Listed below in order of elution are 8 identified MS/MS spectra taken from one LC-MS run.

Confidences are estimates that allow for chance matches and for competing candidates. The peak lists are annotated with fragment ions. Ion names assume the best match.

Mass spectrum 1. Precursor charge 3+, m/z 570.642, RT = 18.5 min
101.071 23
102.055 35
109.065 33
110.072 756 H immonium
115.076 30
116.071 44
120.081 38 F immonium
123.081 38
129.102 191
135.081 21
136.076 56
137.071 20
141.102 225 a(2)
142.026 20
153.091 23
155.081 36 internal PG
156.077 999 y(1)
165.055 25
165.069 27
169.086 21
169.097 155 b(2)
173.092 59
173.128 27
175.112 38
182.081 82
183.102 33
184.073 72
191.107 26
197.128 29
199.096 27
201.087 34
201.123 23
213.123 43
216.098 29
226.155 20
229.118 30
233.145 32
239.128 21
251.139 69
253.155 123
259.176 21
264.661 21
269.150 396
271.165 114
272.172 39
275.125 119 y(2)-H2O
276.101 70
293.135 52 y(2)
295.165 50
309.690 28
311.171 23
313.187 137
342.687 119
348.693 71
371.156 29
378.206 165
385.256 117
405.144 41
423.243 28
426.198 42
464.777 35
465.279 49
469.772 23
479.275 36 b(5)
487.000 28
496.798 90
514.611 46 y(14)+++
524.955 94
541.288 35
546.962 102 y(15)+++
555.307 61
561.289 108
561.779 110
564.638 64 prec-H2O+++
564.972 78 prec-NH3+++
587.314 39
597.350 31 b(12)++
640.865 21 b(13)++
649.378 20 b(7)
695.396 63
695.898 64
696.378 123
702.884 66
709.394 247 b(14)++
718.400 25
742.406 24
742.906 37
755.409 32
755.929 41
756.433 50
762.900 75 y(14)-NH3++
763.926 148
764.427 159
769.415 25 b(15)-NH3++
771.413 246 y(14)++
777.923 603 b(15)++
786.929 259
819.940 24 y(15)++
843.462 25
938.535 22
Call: APPGRVAFAAVRSHHH
Confidence in the match: 99%

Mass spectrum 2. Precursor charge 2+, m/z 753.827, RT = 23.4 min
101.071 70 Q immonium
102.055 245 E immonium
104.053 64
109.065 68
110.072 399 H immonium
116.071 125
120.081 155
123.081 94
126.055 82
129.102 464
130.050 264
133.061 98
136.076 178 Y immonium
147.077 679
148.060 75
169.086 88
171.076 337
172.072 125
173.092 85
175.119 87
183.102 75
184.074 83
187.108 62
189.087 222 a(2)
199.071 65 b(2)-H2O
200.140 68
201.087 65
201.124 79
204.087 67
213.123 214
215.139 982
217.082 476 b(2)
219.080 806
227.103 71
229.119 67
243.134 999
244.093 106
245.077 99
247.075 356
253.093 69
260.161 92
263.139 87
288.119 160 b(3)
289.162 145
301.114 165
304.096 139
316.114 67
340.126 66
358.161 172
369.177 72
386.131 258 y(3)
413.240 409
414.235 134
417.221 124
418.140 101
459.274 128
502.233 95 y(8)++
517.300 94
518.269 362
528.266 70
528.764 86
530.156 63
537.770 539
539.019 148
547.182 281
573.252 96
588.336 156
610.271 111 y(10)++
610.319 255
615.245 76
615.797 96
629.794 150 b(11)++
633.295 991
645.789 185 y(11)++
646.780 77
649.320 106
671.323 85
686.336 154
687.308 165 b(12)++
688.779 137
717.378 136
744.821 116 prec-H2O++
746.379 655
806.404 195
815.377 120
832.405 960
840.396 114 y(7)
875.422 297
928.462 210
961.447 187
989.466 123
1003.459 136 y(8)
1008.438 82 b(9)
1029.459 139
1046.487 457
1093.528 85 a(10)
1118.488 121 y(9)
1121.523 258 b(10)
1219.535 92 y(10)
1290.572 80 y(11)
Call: SEATDYGRQLHDD
Confidence in the match: 99%

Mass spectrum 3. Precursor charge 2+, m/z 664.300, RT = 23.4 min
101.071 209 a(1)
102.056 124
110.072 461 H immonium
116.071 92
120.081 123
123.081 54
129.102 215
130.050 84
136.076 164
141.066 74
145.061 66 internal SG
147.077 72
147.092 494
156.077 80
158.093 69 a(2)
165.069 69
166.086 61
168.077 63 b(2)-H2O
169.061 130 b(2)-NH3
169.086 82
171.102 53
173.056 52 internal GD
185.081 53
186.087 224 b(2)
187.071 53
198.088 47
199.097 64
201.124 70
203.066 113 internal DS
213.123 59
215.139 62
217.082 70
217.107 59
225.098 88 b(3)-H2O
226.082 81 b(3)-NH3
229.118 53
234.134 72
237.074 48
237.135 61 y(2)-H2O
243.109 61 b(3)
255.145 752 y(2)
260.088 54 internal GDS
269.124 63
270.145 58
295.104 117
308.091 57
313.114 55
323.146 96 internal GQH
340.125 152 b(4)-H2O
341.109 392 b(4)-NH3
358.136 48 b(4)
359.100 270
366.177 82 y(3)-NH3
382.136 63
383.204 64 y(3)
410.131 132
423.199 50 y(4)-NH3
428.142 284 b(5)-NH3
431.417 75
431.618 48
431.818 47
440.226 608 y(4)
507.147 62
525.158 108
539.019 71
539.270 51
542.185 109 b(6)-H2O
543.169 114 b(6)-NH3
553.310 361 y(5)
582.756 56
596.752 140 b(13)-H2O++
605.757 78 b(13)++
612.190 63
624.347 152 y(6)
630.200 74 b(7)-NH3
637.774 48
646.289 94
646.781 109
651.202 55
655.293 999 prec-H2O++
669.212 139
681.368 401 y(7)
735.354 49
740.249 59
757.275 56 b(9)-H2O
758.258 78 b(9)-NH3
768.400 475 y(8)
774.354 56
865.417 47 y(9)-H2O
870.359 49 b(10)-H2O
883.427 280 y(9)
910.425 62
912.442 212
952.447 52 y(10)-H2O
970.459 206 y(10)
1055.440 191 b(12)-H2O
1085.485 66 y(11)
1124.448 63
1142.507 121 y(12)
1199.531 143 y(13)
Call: QGGDSDSGALGQHV
Confidence in the match: 99%

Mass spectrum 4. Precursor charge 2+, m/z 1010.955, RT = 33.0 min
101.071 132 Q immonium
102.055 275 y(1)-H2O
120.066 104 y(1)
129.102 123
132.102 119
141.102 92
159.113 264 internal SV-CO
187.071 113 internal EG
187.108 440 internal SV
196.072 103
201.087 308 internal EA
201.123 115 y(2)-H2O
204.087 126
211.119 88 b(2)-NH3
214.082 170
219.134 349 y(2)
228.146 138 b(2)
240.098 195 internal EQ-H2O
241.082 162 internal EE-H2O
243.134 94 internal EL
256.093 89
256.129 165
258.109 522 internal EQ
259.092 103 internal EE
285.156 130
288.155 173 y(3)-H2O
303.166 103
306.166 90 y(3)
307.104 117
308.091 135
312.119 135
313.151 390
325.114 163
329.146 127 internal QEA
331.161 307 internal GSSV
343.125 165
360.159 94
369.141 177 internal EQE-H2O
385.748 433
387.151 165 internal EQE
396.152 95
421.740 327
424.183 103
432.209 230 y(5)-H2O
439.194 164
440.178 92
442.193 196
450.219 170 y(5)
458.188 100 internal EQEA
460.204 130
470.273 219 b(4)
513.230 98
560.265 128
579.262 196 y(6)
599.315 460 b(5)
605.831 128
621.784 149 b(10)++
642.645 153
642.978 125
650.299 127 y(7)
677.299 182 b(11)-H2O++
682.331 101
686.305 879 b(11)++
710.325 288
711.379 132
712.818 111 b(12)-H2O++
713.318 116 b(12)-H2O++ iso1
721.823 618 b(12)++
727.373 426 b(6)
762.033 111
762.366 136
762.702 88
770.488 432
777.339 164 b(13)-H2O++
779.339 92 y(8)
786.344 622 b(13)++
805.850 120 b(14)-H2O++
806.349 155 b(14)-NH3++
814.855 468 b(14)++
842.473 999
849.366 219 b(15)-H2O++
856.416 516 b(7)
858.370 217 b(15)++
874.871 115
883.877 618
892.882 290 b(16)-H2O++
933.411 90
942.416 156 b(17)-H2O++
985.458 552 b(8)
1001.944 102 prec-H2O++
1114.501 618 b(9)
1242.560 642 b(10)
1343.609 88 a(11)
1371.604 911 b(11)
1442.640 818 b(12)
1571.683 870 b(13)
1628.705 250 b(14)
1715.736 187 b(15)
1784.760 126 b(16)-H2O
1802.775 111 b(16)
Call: ARELEQEEEQEAEGSSVT
Confidence in the match: 99%

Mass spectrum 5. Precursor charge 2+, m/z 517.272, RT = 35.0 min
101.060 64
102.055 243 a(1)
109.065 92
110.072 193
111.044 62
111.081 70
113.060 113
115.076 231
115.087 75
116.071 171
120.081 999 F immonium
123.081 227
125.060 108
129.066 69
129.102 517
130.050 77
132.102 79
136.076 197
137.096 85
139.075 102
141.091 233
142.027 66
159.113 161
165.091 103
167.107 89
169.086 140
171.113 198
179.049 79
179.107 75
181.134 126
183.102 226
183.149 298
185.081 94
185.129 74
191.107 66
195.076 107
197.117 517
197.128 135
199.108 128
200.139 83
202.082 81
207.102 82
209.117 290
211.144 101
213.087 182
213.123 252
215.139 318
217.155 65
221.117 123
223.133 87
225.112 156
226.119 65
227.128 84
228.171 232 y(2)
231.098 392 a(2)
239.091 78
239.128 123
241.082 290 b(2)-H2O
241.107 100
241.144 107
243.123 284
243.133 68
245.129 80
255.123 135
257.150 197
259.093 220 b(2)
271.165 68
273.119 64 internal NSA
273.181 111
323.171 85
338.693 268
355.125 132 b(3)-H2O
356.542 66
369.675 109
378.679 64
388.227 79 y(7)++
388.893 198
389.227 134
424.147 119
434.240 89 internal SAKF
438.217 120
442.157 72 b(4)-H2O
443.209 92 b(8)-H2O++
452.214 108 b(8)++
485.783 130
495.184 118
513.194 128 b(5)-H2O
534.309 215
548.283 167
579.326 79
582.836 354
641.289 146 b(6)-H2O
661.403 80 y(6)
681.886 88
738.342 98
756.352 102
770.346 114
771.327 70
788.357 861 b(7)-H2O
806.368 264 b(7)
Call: EENSAKFPI-(-0.98)
Confidence in the match: 98%

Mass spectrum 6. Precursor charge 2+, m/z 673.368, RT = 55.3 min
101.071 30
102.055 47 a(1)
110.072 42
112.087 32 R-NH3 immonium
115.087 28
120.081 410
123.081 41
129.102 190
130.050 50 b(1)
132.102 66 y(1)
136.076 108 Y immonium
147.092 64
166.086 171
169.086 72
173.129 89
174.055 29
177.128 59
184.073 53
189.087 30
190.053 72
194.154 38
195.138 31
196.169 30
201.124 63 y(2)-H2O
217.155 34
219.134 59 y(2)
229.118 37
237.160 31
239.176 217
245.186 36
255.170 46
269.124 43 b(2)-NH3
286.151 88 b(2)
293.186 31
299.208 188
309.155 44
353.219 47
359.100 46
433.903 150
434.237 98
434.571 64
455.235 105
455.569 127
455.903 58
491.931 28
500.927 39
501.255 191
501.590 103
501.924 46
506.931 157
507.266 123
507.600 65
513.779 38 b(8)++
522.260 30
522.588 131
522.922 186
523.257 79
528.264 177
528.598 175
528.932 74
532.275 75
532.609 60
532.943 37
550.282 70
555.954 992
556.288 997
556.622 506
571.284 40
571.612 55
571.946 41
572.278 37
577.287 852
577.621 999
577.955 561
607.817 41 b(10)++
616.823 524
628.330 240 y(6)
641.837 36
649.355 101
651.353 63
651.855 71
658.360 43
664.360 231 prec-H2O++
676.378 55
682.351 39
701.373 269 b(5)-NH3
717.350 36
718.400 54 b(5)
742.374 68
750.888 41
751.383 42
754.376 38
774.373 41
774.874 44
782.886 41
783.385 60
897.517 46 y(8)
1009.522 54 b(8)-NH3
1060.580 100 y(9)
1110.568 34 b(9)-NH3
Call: (+42.01)-SRYLRPPNTSL
Confidence in the match: 90%

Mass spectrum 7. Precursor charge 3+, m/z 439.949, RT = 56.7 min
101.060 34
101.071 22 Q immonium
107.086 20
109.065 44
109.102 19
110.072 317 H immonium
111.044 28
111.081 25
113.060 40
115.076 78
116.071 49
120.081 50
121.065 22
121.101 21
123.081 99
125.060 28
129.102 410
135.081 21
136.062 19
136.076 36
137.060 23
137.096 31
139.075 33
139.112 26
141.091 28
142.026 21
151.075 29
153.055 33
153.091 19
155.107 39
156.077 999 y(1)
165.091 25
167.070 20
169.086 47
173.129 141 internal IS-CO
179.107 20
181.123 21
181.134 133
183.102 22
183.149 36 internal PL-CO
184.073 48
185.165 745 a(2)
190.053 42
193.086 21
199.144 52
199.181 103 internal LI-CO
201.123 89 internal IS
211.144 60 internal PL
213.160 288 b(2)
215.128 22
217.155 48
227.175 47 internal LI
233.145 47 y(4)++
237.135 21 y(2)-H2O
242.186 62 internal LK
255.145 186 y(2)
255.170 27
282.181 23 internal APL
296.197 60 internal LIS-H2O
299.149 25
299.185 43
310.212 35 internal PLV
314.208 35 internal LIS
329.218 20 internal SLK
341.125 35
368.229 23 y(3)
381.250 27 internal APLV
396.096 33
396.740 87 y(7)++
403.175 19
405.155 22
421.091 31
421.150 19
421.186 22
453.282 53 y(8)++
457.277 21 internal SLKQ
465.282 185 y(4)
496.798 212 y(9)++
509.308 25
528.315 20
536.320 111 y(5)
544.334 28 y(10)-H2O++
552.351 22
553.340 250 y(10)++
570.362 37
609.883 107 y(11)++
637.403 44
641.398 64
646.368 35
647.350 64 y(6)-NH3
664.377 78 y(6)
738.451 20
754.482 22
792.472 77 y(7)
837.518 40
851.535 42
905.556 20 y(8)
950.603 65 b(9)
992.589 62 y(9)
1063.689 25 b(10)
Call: VLISLKQAPLVH
Confidence in the match: 99%

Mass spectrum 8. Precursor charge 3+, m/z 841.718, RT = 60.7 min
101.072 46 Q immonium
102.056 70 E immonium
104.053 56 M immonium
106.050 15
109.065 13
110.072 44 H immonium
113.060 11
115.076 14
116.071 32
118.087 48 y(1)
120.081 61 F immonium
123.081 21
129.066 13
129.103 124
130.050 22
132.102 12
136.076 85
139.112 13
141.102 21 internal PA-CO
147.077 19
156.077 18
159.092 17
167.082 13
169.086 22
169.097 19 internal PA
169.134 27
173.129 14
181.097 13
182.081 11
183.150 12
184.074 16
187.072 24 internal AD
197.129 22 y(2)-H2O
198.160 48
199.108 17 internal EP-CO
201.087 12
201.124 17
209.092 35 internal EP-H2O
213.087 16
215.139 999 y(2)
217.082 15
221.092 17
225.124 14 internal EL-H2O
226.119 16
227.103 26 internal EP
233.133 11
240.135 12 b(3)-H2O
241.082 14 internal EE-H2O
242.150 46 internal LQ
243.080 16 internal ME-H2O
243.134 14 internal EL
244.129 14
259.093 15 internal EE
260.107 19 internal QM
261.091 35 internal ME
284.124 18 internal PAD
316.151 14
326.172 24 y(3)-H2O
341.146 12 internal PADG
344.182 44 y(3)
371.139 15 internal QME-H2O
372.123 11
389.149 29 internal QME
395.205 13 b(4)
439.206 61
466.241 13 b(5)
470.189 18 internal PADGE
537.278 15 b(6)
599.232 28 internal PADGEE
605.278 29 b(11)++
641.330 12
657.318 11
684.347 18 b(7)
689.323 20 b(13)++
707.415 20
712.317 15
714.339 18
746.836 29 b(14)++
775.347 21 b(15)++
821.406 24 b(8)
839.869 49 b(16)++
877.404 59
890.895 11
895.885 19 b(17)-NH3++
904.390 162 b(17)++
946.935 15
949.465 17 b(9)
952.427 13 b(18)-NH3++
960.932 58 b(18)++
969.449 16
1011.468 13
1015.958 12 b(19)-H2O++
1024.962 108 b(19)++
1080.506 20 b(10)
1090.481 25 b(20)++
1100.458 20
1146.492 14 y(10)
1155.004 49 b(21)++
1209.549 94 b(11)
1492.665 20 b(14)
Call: IGSHAAFHQMEPADGEELQMEPV
Confidence in the match: 99%

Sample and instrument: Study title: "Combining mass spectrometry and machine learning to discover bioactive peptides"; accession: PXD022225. Taxonomy: Mus musculus. Sample details: material: brain; strain: C57BL/KS; genotype: Lepr db/+; health: lean control; time: age 15 weeks. Prep note: protease digestion skipped. Fragmentation mode: HCD.